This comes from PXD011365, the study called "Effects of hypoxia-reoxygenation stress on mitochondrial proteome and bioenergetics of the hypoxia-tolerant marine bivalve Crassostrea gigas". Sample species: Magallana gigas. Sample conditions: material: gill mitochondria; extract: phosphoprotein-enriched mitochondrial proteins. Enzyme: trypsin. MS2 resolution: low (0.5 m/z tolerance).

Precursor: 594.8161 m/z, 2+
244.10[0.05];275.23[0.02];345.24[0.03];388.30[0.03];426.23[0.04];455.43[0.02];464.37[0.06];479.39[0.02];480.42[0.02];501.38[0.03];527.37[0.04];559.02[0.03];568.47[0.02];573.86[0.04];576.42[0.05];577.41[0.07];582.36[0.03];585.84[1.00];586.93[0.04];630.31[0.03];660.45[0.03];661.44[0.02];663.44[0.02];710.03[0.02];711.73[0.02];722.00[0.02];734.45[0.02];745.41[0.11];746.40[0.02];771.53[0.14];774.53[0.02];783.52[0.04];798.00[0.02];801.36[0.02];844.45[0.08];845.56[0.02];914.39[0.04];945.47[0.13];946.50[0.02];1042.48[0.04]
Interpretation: GWTVDELIQK [0.99]
Calculated monoisotopic mass: 1187.6186 Da
Error: -0.8 ppm
Explained intensity: 68%
Bond coverage: 8 of 9
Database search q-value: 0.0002
Stretches of unproven order: G1-W2
Peak labels: 244.10 = b2, 275.23 = y2, 345.24 = b3, 388.30 = y3, 426.23 = b4-H2O, 501.38 = y4, 585.84 = parent-H2O^2, 630.31 = y5, 745.41 = y6, 746.40 = y6 M+1, 801.36 = b7, 844.45 = y7, 845.56 = y7 M+1, 914.39 = b8, 945.47 = y8, 946.50 = y8 M+1, 1042.48 = b9